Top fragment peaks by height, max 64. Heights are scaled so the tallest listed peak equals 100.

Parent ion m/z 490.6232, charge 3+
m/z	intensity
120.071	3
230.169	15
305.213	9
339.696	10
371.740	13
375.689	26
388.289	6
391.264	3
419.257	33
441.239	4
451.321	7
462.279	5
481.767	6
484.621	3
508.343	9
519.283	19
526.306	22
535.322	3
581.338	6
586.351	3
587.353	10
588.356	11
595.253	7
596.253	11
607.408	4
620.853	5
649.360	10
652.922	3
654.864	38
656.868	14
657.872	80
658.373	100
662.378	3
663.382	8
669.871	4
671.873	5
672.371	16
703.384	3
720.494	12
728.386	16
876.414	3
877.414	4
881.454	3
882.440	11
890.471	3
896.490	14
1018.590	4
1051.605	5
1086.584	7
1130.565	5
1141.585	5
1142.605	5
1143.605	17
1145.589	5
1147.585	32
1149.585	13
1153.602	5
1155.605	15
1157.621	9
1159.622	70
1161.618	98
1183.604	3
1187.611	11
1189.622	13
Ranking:
1) [TMTpro]-NPPDIVGK[TMTpro] + a sodium ion in place of a proton (+21.982 Da) (site open) (40%)
2) other (60%)
Observed mass: 1468.848 Da
Fragment matches: {"whole tag": 305.213, "a_1": 391.264, "b_1": 419.257, "y_1": 451.321, "precursor-H2O+++": 484.621, "y_2": 508.343, "y_7++": 526.306, "y_3": 607.408, "y_4": 720.494, "y_7": 1051.605}

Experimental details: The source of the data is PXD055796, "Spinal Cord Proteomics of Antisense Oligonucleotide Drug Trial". This one is from Homo sapiens. The sample: run type: fraction series; material: spinal cord tissue; extract: high-pH reversed-phase peptide fraction; fraction: 87. Digestion was done with trypsin. Setup: Orbitrap Astral, HCD.